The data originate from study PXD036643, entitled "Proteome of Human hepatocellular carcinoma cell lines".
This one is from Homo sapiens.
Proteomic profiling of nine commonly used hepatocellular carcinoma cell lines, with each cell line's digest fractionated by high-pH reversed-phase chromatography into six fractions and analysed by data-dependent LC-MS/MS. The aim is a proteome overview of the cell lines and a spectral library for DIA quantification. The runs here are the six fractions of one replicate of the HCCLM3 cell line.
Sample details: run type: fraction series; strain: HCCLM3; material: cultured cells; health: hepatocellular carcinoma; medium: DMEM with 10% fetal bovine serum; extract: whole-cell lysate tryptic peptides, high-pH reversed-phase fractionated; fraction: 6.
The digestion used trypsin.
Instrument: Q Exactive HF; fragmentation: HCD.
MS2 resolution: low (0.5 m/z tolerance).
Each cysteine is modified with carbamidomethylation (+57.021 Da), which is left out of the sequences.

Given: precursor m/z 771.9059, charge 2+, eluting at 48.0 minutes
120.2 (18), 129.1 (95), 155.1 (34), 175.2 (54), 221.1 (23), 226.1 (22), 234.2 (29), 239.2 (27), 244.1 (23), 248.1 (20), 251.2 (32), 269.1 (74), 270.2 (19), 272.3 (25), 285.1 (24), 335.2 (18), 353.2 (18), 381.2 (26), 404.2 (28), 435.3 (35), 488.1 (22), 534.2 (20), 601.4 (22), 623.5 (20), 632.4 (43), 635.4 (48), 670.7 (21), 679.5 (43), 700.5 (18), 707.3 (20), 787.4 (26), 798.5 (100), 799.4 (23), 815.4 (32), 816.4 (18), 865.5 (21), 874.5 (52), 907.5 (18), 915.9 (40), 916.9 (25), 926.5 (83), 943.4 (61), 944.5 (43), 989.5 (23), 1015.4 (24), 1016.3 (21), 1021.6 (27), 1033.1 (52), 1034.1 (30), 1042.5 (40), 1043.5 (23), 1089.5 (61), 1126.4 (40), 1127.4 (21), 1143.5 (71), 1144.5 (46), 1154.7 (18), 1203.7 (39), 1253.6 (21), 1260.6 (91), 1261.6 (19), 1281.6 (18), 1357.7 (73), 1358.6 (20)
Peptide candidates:
1. GKPGNYQYTVFLR, 0.99
Mods: none | Precursor mass error: -1.2 ppm | Backbone bonds with an ion: 10 of 12 | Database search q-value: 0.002 | Source protein: Translocation protein SEC63 homolog (SEC63, Q9UGP8) | Protein's organism: Homo sapiens | Measured neutral mass: 1541.797 Da | Termini: one end was not made by the enzyme | Stretches of unproven order: G1-K2, F11-L12
Marked peaks: immonium F (120.2), y1 (175.2), y3 (435.3), y4 (534.2), y5 (635.4), y11^2 (679.5), y6 (798.5), y6 isotope (799.4), y7 (926.5), y8 (1089.5), y9 (1203.7), y10 (1260.6), y10 isotope (1261.6), y11 (1357.7), y11 isotope (1358.6)